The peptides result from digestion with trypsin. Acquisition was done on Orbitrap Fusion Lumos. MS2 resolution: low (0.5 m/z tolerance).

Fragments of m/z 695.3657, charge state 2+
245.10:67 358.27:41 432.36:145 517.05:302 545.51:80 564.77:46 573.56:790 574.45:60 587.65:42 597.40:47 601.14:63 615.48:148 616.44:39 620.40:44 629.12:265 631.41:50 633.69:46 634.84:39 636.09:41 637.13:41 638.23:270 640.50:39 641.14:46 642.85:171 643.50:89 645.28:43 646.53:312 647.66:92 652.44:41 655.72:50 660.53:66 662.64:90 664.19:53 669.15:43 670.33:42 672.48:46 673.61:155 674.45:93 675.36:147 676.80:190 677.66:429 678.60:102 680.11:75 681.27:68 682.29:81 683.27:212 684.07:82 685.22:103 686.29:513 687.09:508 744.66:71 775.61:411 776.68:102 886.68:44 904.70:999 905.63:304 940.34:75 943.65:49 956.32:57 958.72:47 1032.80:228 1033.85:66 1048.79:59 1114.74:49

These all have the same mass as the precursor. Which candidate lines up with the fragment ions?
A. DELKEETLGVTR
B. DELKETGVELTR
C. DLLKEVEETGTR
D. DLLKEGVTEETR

A; DELKEETLGVTR. Matches among the b and y ions: 15 for A, 11 for B, 4 for C and 4 for D.

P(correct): 99%
Marked peaks:
245.10 b2
358.27 b3
432.36 y4
517.05 y9²⁺
545.51 y5
573.56 y10²⁺
597.40 b5-H2O
615.48 b5
616.44 b5 M+1
629.12 y11-H2O²⁺
638.23 y11²⁺
646.53 y6
647.66 y6 M+1
686.29 parent-H2O²⁺
775.61 y7
776.68 y7 M+1
886.68 y8-H2O
904.70 y8
905.63 y8 M+1
958.72 b8
1032.80 y9
1033.85 y9 M+1
1114.74 b10